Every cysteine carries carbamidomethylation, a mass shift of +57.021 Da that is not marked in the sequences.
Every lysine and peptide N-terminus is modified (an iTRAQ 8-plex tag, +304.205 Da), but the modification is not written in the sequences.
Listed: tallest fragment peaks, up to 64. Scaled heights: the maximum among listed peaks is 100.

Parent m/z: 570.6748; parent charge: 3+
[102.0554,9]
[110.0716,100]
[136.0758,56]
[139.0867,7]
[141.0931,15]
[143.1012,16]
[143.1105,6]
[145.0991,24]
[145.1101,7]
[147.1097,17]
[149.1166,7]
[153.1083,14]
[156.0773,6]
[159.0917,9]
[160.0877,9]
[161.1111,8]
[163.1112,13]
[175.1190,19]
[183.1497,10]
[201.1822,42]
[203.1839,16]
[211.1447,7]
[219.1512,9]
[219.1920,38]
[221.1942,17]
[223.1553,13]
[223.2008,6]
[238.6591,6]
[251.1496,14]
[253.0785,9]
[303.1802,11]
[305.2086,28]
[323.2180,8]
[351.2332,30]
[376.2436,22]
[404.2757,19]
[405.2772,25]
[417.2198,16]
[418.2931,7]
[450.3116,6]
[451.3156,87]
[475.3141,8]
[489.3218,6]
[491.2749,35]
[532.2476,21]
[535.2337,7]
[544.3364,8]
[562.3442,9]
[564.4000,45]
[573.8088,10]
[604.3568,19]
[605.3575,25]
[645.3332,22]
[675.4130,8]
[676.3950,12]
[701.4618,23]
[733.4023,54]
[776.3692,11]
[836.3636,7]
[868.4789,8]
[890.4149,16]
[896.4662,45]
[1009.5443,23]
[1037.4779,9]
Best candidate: ADLEYIHIK 99%
Calculated monoisotopic mass: 1708.9973 Da | Precursor error: +3.1 ppm | Matched intensity: 48% | Cleavages seen: 8 of 8 | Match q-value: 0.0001 | Taxon: Penaeus vannamei | Stretches of unproven order: none
Annotation:
110.0716 imm H
451.3156 y1
136.0758 imm Y
733.4023 b4
896.4662 b5
564.4000 y2
491.2749 b2
351.2332 y3(2+)
701.4618 y3
1009.5443 b6
376.2436 b1
604.3568 b3
251.1496 internal IH
223.1553 internal IH-CO
573.8088 b7(2+)
102.0554 imm E

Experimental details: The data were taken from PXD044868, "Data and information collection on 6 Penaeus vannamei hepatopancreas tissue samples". Sample origin: Penaeus vannamei. Sample details: material: hepatopancreas; treatment: white spot syndrome virus infection; time: 12 h post infection. Proteins were subjected to digestion with trypsin. MS instrument: Q Exactive HF.